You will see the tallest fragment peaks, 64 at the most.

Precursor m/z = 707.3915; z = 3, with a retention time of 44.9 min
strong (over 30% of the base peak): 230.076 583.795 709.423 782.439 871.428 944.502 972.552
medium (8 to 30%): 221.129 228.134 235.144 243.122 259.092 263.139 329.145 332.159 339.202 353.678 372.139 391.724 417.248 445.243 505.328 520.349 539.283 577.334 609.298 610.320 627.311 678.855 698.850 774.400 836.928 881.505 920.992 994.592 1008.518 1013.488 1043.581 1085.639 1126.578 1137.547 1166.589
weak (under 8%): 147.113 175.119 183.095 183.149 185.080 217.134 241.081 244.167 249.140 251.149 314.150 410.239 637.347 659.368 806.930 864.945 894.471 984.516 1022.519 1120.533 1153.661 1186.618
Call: EGTGLGIAEQGILVPLQAEPK (good)
Elemental formula: C94H158N24O31; Monoisotopic mass: 2119.1525 Da; Matched intensity: 28%; Backbone bonds with an ion: 6 of 20; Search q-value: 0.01; Observed mass: 2119.153 Da; Stretches of unproven order: E1-G11, P15-E19
Labelled peaks:
  147.113 y_1
  228.134 int GLG
  244.167 y_2
  329.145 int AEQ
  339.202 int PLQ
  391.724 y_7++
  410.239 int PLQA
  539.283 int PLQAE
  610.320 b_7-H2O
  782.439 y_7
  881.505 y_8
  994.592 y_9
  1013.488 b_11
  1126.578 b_12

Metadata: The sample was taken from Arabidopsis thaliana. Sample conditions: material: cell suspension culture; extract: GSrhino affinity purification, on-bead digest. Digestion enzyme: trypsin. Note that the instrument was Q Exactive.